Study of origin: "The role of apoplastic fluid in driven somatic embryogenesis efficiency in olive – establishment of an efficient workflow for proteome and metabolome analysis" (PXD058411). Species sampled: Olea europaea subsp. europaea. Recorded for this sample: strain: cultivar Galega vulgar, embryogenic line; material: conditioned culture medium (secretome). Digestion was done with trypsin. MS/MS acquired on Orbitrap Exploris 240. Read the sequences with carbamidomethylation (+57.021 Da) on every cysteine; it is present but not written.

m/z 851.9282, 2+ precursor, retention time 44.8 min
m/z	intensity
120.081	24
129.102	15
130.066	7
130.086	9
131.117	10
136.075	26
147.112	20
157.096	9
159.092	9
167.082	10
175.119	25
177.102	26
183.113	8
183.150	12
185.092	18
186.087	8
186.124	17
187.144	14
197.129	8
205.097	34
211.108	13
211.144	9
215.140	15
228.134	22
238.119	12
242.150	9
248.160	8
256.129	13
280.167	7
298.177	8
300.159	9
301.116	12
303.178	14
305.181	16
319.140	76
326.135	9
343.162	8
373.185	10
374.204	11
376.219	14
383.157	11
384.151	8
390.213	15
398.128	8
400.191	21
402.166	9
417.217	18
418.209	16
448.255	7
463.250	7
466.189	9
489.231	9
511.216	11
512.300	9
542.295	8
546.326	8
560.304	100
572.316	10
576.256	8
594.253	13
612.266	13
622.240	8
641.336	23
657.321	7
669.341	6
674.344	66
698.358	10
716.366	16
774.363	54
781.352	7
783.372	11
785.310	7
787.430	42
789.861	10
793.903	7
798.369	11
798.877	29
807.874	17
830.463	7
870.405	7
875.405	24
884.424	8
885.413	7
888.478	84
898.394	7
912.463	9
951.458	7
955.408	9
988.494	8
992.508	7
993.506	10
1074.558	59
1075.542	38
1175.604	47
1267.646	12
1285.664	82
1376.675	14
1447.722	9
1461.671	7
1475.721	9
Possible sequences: {"LNN(+0.98)GQTWTINPSAGTK": 0.99}
Molecular formula: C73H115N21O26; Explained intensity: 47%; Residues whose order the peaks leave open: L1-N2, G4-Q5
Fragment assignments: 129.10: y_1-H2O, 130.09: y_1-NH3, 147.11: y_1, 157.10: PS-CO internal, 159.09: immonium W, 167.08: PS-H2O internal, 185.09: PS internal, 186.09: GQ internal, 187.14: TI-CO internal, 197.13: TI-H2O internal, 211.11: b_2-NH3, 215.14: TI internal, 228.13: b_2, 238.12: PSA-H2O internal, 248.16: y_2, 256.13: PSA internal, 301.12: N(+0.98)GQ internal, 305.18: y_3, 326.14: b_3-NH3, 343.16: b_3, 376.22: y_4, 383.16: b_4-NH3, 463.25: y_5, 511.22: b_5-NH3, 542.30: y_6-H2O, 560.30: y_6, 612.27: b_6-NH3, 657.32: y_7-NH3, 674.34: y_7, 787.43: y_8, 888.48: y_9, 1074.56: y_10, 1175.60: y_11, 1285.66: y_12-H2O, 1475.72: y_14